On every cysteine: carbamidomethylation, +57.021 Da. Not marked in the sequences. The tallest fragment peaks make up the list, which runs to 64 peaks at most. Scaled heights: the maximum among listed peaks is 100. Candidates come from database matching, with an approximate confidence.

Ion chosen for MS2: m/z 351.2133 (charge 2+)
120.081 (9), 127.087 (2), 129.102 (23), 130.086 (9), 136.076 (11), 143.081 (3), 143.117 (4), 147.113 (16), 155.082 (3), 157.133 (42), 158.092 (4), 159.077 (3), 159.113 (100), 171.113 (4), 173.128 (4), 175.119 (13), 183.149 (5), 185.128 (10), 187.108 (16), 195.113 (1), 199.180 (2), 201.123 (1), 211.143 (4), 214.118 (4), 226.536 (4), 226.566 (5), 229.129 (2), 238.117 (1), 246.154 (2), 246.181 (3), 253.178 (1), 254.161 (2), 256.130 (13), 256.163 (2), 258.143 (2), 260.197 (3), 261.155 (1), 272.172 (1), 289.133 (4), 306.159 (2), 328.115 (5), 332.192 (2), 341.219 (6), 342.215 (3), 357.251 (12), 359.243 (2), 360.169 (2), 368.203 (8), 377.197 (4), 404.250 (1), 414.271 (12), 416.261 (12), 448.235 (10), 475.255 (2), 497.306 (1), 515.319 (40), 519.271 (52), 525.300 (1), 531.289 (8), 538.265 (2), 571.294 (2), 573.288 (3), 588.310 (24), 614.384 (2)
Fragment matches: 147.113 [y1 +K]; 260.197 [y2 +L]; 357.251 [y3 +P]; 414.271 [y4 +G]; 515.319 [y5 +T]; 614.384 [y6 +V]; 187.108 [b2 +SV]; 129.102 [y1-H2O]; 130.086 [y1-NH3]; 497.306 [y5-H2O]; 159.113 [a2]; 238.117 [internal TGP-H2O]; 256.130 [internal TGP]; 258.143 [internal VTG]
Possible peptides:
* SVTGPLK (prob. 0.99)
Formula: C31H56N8O10; Precursor error: +0.2 ppm; Intensity explained: 45%; Bond coverage: 6 of 6; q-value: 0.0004; Protein match: NADH:ubiquinone oxidoreductase, NADH-binding (51 kD) subunit (Ferpe_0861, H9UBT2); Protein positions: 392-398

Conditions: Sample: Fervidobacterium pennivorans DSM 9078. Experimental condition: strain: DSM 9078; genome: CP003260. Digest: trypsin. The instrument used was Orbitrap Exploris 480.